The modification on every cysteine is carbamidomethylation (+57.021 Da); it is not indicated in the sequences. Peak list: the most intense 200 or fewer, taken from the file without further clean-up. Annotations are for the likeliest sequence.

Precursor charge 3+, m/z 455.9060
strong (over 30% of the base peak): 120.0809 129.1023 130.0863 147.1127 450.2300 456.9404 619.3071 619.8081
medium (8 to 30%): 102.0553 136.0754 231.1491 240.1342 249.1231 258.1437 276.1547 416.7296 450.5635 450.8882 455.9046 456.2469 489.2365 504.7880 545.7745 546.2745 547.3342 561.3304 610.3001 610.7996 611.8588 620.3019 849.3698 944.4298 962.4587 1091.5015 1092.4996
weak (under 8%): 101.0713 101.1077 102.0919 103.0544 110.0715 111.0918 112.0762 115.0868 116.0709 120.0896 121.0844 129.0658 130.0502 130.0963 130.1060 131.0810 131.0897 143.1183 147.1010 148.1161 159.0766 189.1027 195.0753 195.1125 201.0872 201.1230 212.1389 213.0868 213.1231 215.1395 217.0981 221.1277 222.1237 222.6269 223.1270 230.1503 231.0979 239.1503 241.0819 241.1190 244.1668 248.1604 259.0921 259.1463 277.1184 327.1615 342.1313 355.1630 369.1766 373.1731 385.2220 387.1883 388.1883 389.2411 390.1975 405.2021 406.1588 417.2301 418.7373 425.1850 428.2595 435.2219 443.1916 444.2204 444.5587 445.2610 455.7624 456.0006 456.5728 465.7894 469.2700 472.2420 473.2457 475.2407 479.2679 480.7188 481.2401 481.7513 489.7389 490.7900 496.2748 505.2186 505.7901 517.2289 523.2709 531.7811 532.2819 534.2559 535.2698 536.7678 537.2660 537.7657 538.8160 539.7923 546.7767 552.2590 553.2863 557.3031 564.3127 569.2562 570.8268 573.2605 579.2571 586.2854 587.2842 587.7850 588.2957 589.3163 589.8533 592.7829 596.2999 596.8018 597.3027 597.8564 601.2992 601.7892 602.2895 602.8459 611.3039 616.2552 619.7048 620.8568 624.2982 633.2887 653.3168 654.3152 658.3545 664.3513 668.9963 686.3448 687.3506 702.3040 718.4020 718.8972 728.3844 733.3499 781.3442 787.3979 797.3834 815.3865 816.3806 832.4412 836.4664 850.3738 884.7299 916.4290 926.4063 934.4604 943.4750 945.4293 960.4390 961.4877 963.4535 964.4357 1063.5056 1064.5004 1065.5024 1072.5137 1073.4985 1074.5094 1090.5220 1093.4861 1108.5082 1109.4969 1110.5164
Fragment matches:
* 147.1127 = y1 +K
* 276.1547 = y2 +E
* 389.2411 = y3 +L
* 589.3163 = y5 +AE
* 832.4412 = y7 +SR
* 416.7296 = y7^2
* 961.4877 = y8 +E
* 1090.5220 = y9 +E
* 619.3071 = y10^2 +F
* 534.2559 = b4
* 489.2365 = b8^2
* 545.7745 = b9^2 +L
* 610.3001 = b10^2 +E
* 129.1023 = y1-H2O
* 130.0863 = y1-NH3
* 258.1437 = y2-H2O
* 728.3844 = y6-NH3
* 943.4750 = y8-H2O
* 472.2420 = y8-H2O^2
* 1072.5137 = y9-H2O
* 1073.4985 = y9-NH3
* 517.2289 = b4-NH3
* 960.4390 = b8-NH3
* 480.7188 = b8-NH3^2
* 536.7678 = b9-H2O^2
* 537.2660 = b9-NH3^2
* 601.2992 = b10-H2O^2
* 601.7892 = b10-NH3^2
* 101.1077 = a1
* 450.2300 = parent-NH3^3
* 455.9046 = parent^3
* 201.0872 = internal AE
* 231.0979 = internal EE-CO
* 241.0819 = internal EE-H2O
* 249.1231 = internal FE-CO
* 259.0921 = internal EE
* 277.1184 = internal FE
* 406.1588 = internal FEE
* 444.2204 = internal ESRA
* 102.0553 = imm(E)
* 120.0809 = imm(F)
* 121.0844 = imm(F) M+1
* 148.1161 = y1 M+1
* 259.1463 = y2-H2O M+1
* 417.2301 = y7^2 M+1
* 450.5635 = parent-NH3^3 M+1
* 489.7389 = b8^2 M+1
* 537.7657 = b9-NH3^2 M+1
* 546.2745 = b9^2 M+1
* 546.7767 = b9^2 M+2
* 602.2895 = b10-NH3^2 M+1
* 610.7996 = b10^2 M+1
* 611.3039 = b10^2 M+2
* 619.8081 = y10^2 M+1
* 1074.5094 = y9-NH3 M+1
Proposed peptide: KFEESRAELEK
Estimated probability: 99%
Modifications: none; Intensity explained: 56%; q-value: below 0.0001; Source protein: Nesprin-1 (SYNE1, Q8NF91); Position in protein: 931-941; Order not fixed by the main ion series: S5-R6, A7-E8

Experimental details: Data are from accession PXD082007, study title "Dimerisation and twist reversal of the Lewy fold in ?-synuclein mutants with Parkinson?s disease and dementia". Sampled organism(s): Homo sapiens. Sample conditions: material: brain; extract: sarkosyl-insoluble fraction; clinical group: Parkinson's disease; method: label-free LC-MS/MS, Q Exactive Plus. Digestion protease: trypsin. Fragmentation was done with HCD.